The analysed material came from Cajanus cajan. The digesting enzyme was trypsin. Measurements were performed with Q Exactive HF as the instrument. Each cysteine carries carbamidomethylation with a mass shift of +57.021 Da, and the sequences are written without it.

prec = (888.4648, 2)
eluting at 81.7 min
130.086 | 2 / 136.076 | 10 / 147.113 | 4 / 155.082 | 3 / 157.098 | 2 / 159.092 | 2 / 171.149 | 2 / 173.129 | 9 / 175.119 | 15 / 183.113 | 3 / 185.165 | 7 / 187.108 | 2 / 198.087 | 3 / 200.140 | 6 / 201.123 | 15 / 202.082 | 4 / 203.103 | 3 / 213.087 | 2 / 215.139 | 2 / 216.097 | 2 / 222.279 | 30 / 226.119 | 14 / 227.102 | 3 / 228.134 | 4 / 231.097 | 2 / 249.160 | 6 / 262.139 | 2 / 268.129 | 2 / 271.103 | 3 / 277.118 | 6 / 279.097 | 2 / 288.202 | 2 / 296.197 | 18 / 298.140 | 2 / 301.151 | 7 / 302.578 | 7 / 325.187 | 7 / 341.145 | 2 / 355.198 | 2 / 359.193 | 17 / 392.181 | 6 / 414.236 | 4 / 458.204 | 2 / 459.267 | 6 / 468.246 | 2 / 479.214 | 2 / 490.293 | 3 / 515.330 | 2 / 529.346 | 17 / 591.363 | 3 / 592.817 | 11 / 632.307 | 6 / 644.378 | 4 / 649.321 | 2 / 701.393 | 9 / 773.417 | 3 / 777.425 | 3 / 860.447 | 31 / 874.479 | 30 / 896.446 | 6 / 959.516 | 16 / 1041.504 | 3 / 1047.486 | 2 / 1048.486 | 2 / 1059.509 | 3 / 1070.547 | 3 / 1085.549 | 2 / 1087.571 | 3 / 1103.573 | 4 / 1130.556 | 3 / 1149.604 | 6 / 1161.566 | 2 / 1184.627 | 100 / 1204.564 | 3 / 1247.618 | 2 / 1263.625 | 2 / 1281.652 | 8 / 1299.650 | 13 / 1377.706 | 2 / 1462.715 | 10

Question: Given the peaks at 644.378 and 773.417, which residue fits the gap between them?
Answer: Subtraction gives 129.039, which matches the residue mass of glutamate (E) (129.043).

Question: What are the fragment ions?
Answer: y1 = 175.119 | y2 = 288.202 | y4 = 529.346 | y5 = 644.378 | y6 = 773.417 | y7 = 860.447 | y8 = 959.516 | y9 = 1087.571 | y10 = 1184.627 | y10++ = 592.817 | y11 = 1299.650 | y12 = 1462.715 | b2 = 201.123 | y9-NH3 = 1070.547 | y11-H2O = 1281.652 | b2-H2O = 183.113 | b3-H2O = 296.197 | a2 = 173.129 | internal VS = 187.108 | internal QV-CO = 200.140 | internal DP = 213.087 | internal PQ = 226.119 | internal QV = 228.134 | internal YD = 279.097 | internal PQV = 325.187 | internal DPQ = 341.145 | internal IYD = 392.181 | internal SIYD = 479.214 | Imm-Y = 136.076

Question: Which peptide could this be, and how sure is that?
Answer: LSIYDPQVSEDQILR
Confidence: 0.99
Also possible: n/a

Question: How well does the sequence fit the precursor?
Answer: The calculated m/z comes out at 888.4623, for an error of +2.8 ppm.